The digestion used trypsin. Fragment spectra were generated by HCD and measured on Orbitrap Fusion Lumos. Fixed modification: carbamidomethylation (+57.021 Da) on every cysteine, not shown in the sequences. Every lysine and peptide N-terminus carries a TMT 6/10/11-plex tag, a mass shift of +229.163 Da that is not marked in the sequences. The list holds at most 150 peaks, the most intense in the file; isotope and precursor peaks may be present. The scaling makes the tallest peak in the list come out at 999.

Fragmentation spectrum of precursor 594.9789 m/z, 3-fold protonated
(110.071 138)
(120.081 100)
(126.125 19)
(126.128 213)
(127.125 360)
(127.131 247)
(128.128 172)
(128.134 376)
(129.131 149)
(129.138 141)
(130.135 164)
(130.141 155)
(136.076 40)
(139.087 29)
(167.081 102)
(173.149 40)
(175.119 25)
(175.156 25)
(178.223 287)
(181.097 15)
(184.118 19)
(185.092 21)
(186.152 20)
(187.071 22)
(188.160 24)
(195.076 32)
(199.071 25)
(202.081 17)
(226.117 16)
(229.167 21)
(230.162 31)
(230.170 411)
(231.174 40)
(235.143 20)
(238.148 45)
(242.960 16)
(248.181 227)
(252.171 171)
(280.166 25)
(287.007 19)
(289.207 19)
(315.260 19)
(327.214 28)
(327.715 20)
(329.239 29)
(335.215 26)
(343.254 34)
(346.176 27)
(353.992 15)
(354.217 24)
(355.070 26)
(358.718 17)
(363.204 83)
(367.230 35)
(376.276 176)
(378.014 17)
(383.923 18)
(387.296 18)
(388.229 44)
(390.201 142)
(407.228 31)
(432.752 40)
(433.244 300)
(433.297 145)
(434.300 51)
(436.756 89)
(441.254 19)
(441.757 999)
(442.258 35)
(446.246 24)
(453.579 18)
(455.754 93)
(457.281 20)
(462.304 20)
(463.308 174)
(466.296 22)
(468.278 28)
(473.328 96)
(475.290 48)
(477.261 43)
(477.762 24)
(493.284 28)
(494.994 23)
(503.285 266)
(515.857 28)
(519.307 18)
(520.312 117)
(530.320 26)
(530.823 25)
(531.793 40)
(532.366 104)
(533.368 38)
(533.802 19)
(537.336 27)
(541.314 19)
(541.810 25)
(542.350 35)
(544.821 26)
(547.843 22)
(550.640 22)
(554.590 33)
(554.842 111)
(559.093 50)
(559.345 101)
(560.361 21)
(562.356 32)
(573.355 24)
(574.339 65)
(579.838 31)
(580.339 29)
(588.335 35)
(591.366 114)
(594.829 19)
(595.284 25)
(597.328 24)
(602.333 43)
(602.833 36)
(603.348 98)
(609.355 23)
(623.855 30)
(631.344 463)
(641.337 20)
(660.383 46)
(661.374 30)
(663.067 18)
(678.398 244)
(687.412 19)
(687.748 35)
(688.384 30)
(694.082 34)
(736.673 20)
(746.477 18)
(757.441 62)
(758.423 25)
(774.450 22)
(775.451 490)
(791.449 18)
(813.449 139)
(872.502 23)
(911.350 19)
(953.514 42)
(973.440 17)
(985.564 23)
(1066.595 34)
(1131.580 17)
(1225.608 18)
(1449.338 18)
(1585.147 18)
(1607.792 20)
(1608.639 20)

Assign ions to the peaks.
{"376.276": "y1+ +K", "463.308": "y2+ +S", "591.366": "y3+ +Q", "678.398": "y4+ +S", "775.451": "y5+ +P", "388.229": "y5++", "872.502": "y6+ +P", "436.756": "y6++", "390.201": "b1+ +C", "503.285": "b2+ +L", "631.344": "b3+ +Q", "573.355": "y3-H2O+", "574.339": "y3-NH3+", "660.383": "y4-H2O+", "661.374": "y4-NH3+", "757.441": "y5-H2O+", "758.423": "y5-NH3+", "813.449": "b5-H3PO4+", "475.290": "a2+", "603.348": "a3+", "230.170": "intact tag", "126.125": "tag reporter", "126.128": "tag reporter", "127.125": "tag reporter", "127.131": "tag reporter", "128.128": "tag reporter", "128.134": "tag reporter", "129.131": "tag reporter", "129.138": "tag reporter", "130.135": "tag reporter", "130.141": "tag reporter", "231.174": "intact tag M+1"}

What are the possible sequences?
CLQLS[Phospho]PPSQSK
Match probability: 0.99
Alternatives: none

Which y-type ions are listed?
y1, y2, y3, y4, y5 and y6.

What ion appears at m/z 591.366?
At m/z 591.366: y3+, corresponding to the last 3 residues (QSK), charge 1+.